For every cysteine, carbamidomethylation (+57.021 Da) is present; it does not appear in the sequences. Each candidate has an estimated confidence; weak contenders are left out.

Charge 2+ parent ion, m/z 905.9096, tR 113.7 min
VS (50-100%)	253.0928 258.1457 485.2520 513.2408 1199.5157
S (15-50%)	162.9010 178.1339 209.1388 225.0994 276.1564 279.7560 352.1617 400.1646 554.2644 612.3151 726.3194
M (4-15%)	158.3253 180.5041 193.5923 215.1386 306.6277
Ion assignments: int DH-CO at 225.0994, int DH at 253.0928, y2-H2O at 258.1457, y2 at 276.1564, int DHV at 352.1617, int FDH at 400.1646, a4 at 485.2520, b4 at 513.2408, y4 at 554.2644, b5 at 612.3151, y6 at 726.3194, y10 at 1199.5157
Peptide call: LFDHVAECLGDFMEK
Estimated confidence: 0.90
Chemical formula: C80H119N19O25S2
Monoisotopic mass: 1809.8066 Da
Explained intensity: 82%
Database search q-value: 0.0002
Measured neutral mass: 1809.805 Da

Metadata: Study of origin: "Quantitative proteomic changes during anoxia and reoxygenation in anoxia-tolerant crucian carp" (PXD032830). The sample: organism: Carassius carassius. Peptides were produced with trypsin as the protease. Acquisition was done on Q Exactive.